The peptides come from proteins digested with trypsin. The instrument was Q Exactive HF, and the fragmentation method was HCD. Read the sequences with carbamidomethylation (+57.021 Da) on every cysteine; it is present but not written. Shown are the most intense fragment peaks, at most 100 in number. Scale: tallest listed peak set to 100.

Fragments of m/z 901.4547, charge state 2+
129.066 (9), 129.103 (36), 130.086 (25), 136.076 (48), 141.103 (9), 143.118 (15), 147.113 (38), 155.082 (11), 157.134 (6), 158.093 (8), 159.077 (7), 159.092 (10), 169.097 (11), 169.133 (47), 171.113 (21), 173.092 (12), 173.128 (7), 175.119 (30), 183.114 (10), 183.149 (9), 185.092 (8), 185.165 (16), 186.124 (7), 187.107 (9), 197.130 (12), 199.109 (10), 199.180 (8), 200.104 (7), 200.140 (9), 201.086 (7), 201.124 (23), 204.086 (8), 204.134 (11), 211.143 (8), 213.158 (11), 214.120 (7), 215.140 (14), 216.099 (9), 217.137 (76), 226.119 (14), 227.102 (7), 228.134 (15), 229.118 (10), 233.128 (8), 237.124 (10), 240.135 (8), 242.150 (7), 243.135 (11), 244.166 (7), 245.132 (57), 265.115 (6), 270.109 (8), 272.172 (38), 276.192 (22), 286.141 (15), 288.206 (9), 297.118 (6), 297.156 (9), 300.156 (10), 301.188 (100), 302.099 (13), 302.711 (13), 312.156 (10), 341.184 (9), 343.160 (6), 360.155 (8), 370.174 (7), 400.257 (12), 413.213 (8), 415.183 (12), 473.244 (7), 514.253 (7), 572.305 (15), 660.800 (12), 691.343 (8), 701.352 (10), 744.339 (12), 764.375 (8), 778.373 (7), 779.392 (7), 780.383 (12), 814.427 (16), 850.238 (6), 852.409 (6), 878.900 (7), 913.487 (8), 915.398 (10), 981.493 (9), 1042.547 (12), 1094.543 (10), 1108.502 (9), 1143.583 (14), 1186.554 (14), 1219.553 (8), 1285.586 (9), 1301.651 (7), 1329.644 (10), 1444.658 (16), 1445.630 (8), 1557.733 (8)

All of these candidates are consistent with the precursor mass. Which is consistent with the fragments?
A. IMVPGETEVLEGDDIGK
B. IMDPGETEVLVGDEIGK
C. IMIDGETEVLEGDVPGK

Choice C (IMIDGETEVLEGDVPGK). Matches (b and y ions) = 5 for A, 5 for B and 15 for C.

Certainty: confident
Peak annotations:
y1-H2O: 129.103
y1-NH3: 130.086
y1: 147.113
y2-H2O: 186.124
y2-NH3: 187.107
y2: 204.134
a2: 217.137
b2: 245.132
IDG internal: 286.141
LEG internal: 300.156
y3: 301.188
DGE internal: 302.099
DVP internal: 312.156
y4: 400.257
IDGE internal: 415.183
b4: 473.244
y6: 572.305
y7: 701.352
y15²⁺: 779.392
y8: 814.427
y9: 913.487
y10: 1042.547
y11: 1143.583
y13: 1329.644
y14: 1444.658